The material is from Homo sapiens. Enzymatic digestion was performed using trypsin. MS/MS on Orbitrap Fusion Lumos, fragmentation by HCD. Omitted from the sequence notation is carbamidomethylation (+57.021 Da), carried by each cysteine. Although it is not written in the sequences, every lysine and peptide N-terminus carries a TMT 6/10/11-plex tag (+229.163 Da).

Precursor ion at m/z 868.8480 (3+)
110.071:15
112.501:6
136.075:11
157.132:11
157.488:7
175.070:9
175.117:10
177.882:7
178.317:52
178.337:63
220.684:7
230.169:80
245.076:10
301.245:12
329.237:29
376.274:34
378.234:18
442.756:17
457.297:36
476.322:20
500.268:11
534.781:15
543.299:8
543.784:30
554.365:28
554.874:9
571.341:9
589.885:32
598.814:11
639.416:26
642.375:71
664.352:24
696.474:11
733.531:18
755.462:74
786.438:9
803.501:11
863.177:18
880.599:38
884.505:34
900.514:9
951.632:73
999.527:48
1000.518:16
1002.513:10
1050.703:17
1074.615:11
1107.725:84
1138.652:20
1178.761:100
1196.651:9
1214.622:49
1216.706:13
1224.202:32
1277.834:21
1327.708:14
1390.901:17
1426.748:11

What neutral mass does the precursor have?
(m/z − 1.00728) × 3 = 2603.522 Da.

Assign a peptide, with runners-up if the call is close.
1. VQGGALEDSQLVAGVAFKK (0.99)

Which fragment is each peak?
376.274 y1+; 733.531 y2+; 880.599 y3+; 951.632 y4+; 476.322 y4++; 1050.703 y5+; 1107.725 y6+; 554.365 y6++; 1178.761 y7+; 589.885 y7++; 1277.834 y8+; 639.416 y8++; 1390.901 y9+; 803.501 y11++; 1074.615 y17++; 1138.652 y18++; 329.237 b1+; 457.297 b2+; 571.341 b4+; 642.375 b5+; 755.462 b6+; 884.505 b7+; 999.527 b8+; 1214.622 b10+; 1327.708 b11+; 1426.748 b12+; 301.245 a1+; 863.177 p-NH3+++; 245.076 ED internal; 230.169 whole tag